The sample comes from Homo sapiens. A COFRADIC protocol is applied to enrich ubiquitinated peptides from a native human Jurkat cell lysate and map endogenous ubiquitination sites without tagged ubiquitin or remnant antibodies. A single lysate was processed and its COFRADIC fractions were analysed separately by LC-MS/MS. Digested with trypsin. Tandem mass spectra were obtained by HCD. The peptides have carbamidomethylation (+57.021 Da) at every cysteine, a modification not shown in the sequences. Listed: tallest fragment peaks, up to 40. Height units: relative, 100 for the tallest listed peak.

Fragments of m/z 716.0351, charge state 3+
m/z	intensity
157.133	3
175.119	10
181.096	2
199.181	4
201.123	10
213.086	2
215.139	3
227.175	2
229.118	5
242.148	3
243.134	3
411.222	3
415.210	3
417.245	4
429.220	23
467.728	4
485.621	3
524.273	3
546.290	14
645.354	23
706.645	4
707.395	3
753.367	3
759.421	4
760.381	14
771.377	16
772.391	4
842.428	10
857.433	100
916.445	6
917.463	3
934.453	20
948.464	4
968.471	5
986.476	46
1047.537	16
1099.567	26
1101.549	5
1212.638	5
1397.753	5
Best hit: VEGAETLAYLIEPDVELQ[+0.9840]R
ID confidence: secure, 99%
Other possibilities: none
Mods: deamidation on Q18; Mass error: -0.3 ppm; Organism: Homo sapiens
Fragment annotation: 175.119 y1+ | 417.245 y3+ | 546.290 y4+ | 645.354 y5+ | 760.381 y6+ | 857.433 y7+ | 429.220 y7++ | 986.476 y8+ | 1099.567 y9+ | 1212.638 y10+ | 229.118 b2+ | 771.377 b8+ | 934.453 b9+ | 1047.537 b10+ | 968.471 y8-H2O+ | 753.367 b8-H2O+ | 916.445 b9-H2O+ | 201.123 a2+ | 199.181 internal-LI-CO | 213.086 internal-PD | 215.139 internal-TL | 227.175 internal-LI | 243.134 internal-IE